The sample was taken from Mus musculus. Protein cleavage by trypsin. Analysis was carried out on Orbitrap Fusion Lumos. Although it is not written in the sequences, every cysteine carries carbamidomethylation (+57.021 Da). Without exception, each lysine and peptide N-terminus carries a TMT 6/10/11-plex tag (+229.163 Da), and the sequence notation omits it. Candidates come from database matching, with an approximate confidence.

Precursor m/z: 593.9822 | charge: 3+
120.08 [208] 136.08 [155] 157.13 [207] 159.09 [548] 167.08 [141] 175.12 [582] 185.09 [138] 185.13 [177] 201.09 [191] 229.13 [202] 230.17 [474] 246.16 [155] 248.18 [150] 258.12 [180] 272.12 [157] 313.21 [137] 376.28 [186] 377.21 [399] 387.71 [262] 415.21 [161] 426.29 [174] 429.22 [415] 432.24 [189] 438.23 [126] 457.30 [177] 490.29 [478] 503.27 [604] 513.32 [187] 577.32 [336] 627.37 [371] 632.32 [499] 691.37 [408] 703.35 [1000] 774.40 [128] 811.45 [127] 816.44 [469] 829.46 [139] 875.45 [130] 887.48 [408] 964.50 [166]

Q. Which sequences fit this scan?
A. M(ox)LSNTTAIAEAWAR 0.99

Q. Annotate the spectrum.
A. {"int AI-CO": 157.13, "immonium W": 159.09, "y1": 175.12, "int AI": 185.13, "int AE": 201.09, "y2-NH3": 229.13, "tag ion": 230.17, "y2": 246.16, "int AW": 258.12, "int AEA": 272.12, "b1": 377.21, "y3-NH3": 415.21, "b2-CH4SO": 426.29, "y3": 432.24, "b2": 490.29, "y4": 503.27, "b3-CH4SO": 513.32, "b3": 577.32, "b4-CH4SO": 627.37, "y5": 632.32, "b4": 691.37, "y6": 703.35, "b5-H2O": 774.40, "y7": 816.44, "b6-CH4SO": 829.46, "b6-H2O": 875.45, "y8": 887.48, "b7": 964.50}

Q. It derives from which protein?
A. Tubulin alpha-1A chain (Tuba1a, P68369), residues 377 to 390 (other genes whose proteins hold it: 6).

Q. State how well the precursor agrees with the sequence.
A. Calc. m/z 593.9802, error +3.3 ppm.

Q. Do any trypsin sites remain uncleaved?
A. None.

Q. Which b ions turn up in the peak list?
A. b1, b2, b3, b4 and b7.